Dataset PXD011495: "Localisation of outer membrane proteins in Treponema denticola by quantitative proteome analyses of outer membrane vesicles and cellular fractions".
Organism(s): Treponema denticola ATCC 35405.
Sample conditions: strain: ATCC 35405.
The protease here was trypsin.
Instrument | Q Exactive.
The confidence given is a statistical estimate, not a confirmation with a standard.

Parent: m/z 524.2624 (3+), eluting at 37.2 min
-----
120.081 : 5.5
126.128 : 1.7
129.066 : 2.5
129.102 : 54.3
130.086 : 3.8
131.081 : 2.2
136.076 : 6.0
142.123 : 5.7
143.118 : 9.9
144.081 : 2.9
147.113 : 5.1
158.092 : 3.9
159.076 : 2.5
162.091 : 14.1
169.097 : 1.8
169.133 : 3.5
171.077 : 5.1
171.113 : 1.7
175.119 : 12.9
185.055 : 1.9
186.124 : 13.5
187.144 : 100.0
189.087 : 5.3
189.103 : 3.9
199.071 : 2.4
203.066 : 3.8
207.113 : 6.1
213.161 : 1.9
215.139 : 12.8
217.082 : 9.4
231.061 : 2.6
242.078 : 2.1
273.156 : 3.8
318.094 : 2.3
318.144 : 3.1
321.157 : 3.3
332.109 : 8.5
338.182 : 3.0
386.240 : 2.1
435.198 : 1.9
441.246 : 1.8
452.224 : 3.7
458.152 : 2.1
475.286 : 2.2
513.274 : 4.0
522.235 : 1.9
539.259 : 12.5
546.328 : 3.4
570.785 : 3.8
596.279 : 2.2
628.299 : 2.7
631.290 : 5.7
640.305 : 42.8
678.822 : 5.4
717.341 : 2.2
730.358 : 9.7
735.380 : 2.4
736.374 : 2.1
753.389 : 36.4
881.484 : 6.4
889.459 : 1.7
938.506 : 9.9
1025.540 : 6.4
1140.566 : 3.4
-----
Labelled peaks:
175.12: y1
338.18: y2
452.22: y3
539.26: y4
640.31: y5
753.39: y6
881.48: y7
441.25: y7²⁺
938.51: y8
1025.54: y9
513.27: y9²⁺
1140.57: y10
570.79: y10²⁺
628.30: y11²⁺
678.82: y12²⁺
215.14: b2
158.09: y1-NH3
321.16: y2-NH3
435.20: y3-NH3
522.24: y4-NH3
735.38: y6-H2O
187.14: a2
171.08: int. TS-H2O
185.06: int. DS-H2O
186.12: int. GK
189.09: int. TS
199.07: int. TD-H2O
203.07: int. DS
217.08: int. TD
231.06: int. DD
273.16: int. SGK
318.09: int. DDS
332.11: int. TDD
386.24: int. SGKI
136.08: imm Y
Best match: TLTDDSGKITSNYR
Est. probability: 99%
Molecular formula: C65H107N19O26
Monoisotopic mass: 1569.7635 Da
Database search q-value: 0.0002
Source protein: PpiC domain-containing protein (TDE_2526, Q73JW1)
Protein's organism: Treponema denticola
Residues the ladder does not order: T1-L2